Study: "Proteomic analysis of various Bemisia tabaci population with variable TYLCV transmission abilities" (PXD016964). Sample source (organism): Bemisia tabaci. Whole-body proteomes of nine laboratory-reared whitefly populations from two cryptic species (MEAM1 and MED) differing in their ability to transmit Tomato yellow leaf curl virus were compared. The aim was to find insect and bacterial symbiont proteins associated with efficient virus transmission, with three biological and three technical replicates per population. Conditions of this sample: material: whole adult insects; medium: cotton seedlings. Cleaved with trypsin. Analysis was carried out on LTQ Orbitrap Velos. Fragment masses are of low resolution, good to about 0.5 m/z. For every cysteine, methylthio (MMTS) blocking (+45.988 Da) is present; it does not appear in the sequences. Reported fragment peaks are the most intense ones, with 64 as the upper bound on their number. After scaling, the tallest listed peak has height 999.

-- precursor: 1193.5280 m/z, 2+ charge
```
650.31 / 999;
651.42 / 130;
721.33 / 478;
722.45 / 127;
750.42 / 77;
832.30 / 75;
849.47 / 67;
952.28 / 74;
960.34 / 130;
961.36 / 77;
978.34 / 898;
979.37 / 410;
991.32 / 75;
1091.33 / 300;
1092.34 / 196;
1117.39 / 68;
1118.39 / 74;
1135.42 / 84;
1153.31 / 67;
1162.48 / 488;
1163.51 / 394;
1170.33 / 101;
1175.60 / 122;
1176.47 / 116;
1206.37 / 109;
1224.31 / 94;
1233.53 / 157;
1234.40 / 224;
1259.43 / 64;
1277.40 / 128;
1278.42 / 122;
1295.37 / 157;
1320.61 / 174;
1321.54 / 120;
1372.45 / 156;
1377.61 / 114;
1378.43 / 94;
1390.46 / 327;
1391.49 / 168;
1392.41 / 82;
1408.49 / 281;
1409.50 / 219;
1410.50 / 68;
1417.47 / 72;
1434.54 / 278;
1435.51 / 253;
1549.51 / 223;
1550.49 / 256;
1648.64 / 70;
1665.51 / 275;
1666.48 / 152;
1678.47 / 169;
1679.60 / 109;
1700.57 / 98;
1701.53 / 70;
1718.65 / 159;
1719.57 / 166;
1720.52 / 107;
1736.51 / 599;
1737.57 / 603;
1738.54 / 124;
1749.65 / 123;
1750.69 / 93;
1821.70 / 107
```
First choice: TTSFEAAEDGGSAAIEQAPSGDFK
P(correct): 90%
Mods: none | Monoisotopic mass: 2385.0608 Da | Explained intensity: 85% | Protein's organism: Bemisia tabaci | Neutral mass: 2385.041 Da | Order taken from the database: T1-A6, P19-K24
Peak identities: y_6+ 650.31, y_6+ M+1 651.42, y_7+ 721.33, y_7+ M+1 722.45, y_8-NH3+ 832.30, y_8+ 849.47, b_9+ 952.28, y_9-H2O+ 960.34, y_9+ 978.34, y_9+ M+1 979.37, b_10-H2O+ 991.32, y_10+ 1091.33, y_10+ M+1 1092.34, b_12-H2O+ 1135.42, b_12+ 1153.31, y_11+ 1162.48, y_11+ M+1 1163.51, b_13-H2O+ 1206.37, b_13+ 1224.31, y_12+ 1233.53, b_14-H2O+ 1277.40, b_14-H2O+ M+1 1278.42, b_14+ 1295.37, y_13+ 1320.61, y_13+ M+1 1321.54, y_14+ 1377.61, y_14+ M+1 1378.43, b_15-H2O+ 1390.46, b_15-H2O+ M+1 1391.49, b_15+ 1408.49, b_15+ M+1 1409.50, y_15-NH3+ 1417.47, y_15+ 1434.54, y_15+ M+1 1435.51, y_16+ 1549.51, y_16+ M+1 1550.49, b_17-NH3+ 1648.64, b_17+ 1665.51, b_17+ M+1 1666.48, y_17+ 1678.47, y_17+ M+1 1679.60, b_18-H2O+ 1718.65, b_18+ 1736.51, b_18+ M+1 1737.57, y_18+ 1749.65, y_18+ M+1 1750.69